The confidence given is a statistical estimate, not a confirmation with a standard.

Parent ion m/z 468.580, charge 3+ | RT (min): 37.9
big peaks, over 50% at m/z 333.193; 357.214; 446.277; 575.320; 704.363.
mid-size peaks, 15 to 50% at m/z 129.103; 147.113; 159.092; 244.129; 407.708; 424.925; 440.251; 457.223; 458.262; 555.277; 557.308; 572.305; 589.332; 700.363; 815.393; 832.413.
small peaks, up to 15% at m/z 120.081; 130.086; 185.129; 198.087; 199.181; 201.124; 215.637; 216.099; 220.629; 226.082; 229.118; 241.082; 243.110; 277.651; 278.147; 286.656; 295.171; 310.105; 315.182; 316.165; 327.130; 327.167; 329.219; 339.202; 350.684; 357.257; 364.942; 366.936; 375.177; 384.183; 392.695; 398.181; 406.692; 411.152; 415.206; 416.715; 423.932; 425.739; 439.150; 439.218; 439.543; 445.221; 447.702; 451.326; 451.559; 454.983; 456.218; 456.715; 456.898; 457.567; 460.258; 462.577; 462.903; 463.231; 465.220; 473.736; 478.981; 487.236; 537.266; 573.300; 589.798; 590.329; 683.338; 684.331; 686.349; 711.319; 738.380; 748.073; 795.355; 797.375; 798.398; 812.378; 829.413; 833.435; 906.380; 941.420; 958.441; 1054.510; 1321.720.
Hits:
- KDITNQEEIWK [tentative, 45%]
- KDITNQEELWK [tentative, 45%]
Mass alone cannot separate the I and L versions.
Fragment assignments for the first candidate: y1-H2O = 129.103; y1-NH3 = 130.086; y1 = 147.113; imm(W) = 159.092; int(TN-H2O) = 198.087; int(DI-CO) = 201.124; int(TN) = 216.099; b4-H2O++ = 220.629; int(DI) = 229.118; int(NQ) = 243.110; b2 = 244.129; b5-H2O++ = 277.651; b5-NH3++ = 278.147; b5++ = 286.656; y2-H2O = 315.182; y2-NH3 = 316.165; a3 = 329.219; y2 = 333.193; b3-H2O = 339.202; b6++ = 350.684; b3 = 357.214; b7-NH3++ = 406.692; y6-H2O++ = 407.708; b7++ = 415.206; y6++ = 416.715; b4-H2O = 440.251; y3 = 446.277; b4 = 458.262; p-H2O+++ = 462.577; p-NH3+++ = 462.903; y7-NH3++ = 465.220; y7++ = 473.736; b5-NH3 = 555.277; y4-H2O = 557.308; b5 = 572.305; y4 = 575.320; b6-NH3 = 683.338; y5-H2O = 686.349; b6 = 700.363; y5 = 704.363; b7-NH3 = 812.378; y6-NH3 = 815.393; b7 = 829.413; y6 = 832.413; b8-NH3 = 941.420; b8 = 958.441; b9-NH3 = 1054.510

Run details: Sample species: Homo sapiens. Proteolysis: trypsin. Fragmentation | HCD.